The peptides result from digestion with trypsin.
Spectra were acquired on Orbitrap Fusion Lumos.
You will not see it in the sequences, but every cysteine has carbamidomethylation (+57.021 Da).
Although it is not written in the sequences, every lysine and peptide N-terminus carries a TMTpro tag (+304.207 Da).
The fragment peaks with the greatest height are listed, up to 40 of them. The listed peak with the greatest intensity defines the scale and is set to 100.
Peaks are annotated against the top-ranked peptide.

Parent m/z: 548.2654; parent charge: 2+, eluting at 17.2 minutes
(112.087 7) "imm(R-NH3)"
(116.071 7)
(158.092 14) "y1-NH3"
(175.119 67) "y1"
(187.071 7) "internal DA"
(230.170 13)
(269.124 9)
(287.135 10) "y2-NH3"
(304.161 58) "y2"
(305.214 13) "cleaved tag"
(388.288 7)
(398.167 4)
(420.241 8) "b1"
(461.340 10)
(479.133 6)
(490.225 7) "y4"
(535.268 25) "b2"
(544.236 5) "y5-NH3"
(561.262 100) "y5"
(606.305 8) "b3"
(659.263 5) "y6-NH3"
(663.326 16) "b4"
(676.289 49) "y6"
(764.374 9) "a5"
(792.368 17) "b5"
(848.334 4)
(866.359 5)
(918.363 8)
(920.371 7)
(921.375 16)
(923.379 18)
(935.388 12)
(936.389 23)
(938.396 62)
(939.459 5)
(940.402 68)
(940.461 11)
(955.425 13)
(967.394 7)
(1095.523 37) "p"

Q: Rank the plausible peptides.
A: DDAGEER
Confidence: 99%